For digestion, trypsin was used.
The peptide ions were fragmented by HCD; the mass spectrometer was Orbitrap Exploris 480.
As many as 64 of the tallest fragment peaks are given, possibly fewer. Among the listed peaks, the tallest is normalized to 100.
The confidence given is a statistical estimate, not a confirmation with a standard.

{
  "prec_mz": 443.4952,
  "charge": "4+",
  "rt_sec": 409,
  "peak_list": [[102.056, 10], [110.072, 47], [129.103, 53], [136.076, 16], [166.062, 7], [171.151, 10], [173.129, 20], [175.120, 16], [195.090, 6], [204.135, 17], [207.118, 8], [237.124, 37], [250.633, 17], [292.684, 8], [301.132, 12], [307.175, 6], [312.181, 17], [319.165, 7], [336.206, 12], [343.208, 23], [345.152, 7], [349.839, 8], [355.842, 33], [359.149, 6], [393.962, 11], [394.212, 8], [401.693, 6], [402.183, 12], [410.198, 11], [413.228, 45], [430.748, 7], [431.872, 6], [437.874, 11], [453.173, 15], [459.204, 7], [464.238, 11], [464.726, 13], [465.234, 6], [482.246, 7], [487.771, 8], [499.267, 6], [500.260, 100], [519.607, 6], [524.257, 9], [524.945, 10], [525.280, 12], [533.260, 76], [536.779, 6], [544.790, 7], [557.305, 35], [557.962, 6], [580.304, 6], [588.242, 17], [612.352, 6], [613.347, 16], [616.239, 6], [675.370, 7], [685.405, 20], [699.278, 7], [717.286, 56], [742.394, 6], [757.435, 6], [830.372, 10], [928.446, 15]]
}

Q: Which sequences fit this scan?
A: VVHYLANNGKEKVDGK - confident, 99%

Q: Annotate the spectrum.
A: 102.056 imm E; 110.072 imm H; 129.103 y1-H2O; 136.076 imm Y; 171.151 a2; 204.135 y2; 319.165 y3; 336.206 b3; 393.962 y14++++; 394.212 y14++++ 13C; 430.748 y8++; 487.771 y9++; 499.267 b4; 524.945 y14+++; 525.280 y14+++ 13C; 544.790 y10++; 557.962 y15+++; 580.304 y11++; 612.352 b5; 675.370 y6